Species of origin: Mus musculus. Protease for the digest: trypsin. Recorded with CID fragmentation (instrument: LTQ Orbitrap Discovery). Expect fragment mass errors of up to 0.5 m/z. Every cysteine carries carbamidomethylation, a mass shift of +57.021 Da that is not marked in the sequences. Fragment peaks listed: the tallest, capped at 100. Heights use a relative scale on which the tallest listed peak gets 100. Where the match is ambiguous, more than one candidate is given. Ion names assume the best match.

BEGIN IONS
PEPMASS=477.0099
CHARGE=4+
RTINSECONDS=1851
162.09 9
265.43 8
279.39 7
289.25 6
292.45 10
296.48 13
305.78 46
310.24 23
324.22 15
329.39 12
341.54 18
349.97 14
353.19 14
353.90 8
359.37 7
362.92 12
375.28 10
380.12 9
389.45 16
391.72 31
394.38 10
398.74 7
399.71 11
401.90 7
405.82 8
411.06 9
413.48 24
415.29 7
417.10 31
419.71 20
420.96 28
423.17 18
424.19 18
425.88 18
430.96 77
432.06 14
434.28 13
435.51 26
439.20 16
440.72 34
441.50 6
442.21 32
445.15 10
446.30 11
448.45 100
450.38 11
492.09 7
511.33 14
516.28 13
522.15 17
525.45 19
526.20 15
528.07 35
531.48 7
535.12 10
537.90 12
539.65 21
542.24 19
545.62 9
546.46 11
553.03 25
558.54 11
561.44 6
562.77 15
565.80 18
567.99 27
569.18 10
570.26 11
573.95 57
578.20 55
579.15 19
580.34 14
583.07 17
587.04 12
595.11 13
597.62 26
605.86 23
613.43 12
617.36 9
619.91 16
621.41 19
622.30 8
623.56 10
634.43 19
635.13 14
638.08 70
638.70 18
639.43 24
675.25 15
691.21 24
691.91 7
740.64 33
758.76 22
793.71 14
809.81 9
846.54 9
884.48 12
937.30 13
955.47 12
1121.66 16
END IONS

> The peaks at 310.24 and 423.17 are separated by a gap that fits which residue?
Difference 112.93, in line with leucine or isoleucine (L/I) (residue mass 113.08).

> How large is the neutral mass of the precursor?
1904.010 Da, from (m/z − 1.00728) × 4.

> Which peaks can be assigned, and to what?
310.24 [y2]; 324.22 [b3]; 411.06 [b4]; 423.17 [y3]; 528.07 [y14+++]; 573.95 [y15+++]; 578.20 [y10++]; 597.62 [y16+++ or y5]; 634.43 [y11++]; 691.21 [y12++]; 955.47 [y8]

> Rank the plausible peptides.
DAHSNLLAKKETSSLYK, almost certain

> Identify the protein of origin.
Protein NipSnap homolog 2 (Nipsnap2, O55126), residues 54 to 70.

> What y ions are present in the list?
y2, y3, y8, y10, y11, y12, y14 and y15.

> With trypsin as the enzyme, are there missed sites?
2, on the C-terminal side of K9 and K10.